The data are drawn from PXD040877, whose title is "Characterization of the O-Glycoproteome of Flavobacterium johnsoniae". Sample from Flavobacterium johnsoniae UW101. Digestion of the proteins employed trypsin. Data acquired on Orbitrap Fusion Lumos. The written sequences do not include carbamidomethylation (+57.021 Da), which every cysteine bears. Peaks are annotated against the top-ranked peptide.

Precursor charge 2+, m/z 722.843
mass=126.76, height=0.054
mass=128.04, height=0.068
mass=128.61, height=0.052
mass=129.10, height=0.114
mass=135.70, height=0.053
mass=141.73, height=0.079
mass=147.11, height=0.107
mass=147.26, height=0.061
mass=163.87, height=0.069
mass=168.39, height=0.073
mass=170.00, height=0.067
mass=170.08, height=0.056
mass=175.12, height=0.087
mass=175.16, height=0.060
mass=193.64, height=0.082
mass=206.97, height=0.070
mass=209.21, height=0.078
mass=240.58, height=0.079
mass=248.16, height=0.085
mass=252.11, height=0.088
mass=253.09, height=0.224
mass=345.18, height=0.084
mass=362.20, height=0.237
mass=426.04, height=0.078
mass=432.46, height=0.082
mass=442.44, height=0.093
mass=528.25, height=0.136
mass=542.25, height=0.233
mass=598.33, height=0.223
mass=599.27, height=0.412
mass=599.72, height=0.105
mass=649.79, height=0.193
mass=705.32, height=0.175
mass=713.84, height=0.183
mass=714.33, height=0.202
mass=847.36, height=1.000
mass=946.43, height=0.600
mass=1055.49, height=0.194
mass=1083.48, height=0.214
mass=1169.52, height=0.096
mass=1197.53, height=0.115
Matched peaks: 129.10 y(1)-H2O, 147.11 y(1), 248.16 y(2), 252.11 int. HN, 345.18 y(3)-NH3, 362.20 y(3), 542.25 b(9)++, 598.33 y(5), 599.27 b(10)++, 649.79 b(11)++, 713.84 parent-H2O++, 714.33 parent-NH3++, 847.36 b(7), 946.43 b(8), 1055.49 y(9)-NH3, 1083.48 b(9), 1197.53 b(10)
Putative peptide: SERVEMDVHNTK, probable, 90%
Calculated monoisotopic mass: 1443.6776 Da
Share of listed intensity explained: 67%
Cleavages seen: 5 of 11
Protein match: Efflux transporter, RND family, MFP subunit (Fjoh_4286, A5FBW7)
Position in protein: 261-272
Measured neutral mass: 1443.671 Da
Order not shown by the fragments: S1-D7